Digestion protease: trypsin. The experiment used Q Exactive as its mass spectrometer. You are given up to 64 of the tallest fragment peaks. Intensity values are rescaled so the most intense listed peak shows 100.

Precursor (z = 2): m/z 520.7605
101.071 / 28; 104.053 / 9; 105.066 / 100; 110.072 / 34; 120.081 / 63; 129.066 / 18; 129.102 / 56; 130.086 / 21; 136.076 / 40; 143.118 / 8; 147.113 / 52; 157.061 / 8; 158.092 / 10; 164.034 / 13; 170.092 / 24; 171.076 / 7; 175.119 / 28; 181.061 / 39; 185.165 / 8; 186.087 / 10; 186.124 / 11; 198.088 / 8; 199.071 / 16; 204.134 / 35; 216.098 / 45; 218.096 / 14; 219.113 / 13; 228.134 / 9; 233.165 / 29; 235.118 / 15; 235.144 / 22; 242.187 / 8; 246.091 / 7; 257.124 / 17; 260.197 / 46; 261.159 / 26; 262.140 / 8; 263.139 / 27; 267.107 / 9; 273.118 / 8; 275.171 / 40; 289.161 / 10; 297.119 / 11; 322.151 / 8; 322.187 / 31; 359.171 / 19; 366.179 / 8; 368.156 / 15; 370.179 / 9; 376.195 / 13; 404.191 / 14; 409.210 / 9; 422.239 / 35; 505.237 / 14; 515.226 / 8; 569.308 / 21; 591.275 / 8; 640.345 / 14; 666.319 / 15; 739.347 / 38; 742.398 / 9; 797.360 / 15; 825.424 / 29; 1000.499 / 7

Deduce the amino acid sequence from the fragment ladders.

The precursor at m/z 520.7605 with charge 2+ has a neutral mass of 1039.506 Da.

y ladder, starting at 19.018 for water plus a proton, read from the C-terminus:
y1 147.113: +128.095 = K
y2 204.134: +57.021 = G
y3 275.171: +71.037 = A
y4 422.239: +147.068 = F
y5 569.308: +147.069 = F
y6 640.345: +71.037 = A
y(n) 825.424: +185.079 = a gap that fits A + N, or G + Q (order open)
Last y -> MH+ (whole peptide): 215.09 = a gap that fits N + T, or Q + S (order open)

The b ladder begins at 1.007 (a proton) and is read from the N-terminus:
b2 216.098: +215.091 = a gap that fits N + T, or Q + S (order open)
b3 273.118: +57.020 = G

Across the two ladders, b 273.118 to the complement of y 640.345: 128.06 = a gap that fits Q, or A + G (order open)

What the steps support is [215.091]G[128.06]AFFAGK; they leave the rest open.

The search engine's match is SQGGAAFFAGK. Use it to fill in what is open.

- SQ: calculated 215.091, observed 215.091
- GA: calculated 128.059, observed 128.06
Whole peptide: calculated 1039.509 Da, measured 1039.506.

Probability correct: 99%
What each peak is:
- 101.07: Imm-Q
- 120.08: Imm-F
- 129.10: y1-18
- 130.09: y1-17
- 147.11: y1
- 186.09: GGA internal
- 186.12: y2-18
- 198.09: b2-18
- 199.07: b2-17
- 204.13: y2
- 216.10: b2
- 257.12: GGAA internal
- 273.12: b3
- 275.17: y3
- 366.18: AFF internal
- 376.20: y8-17^2+
- 422.24: y4
- 569.31: y5
- 640.35: y6
- 825.42: y9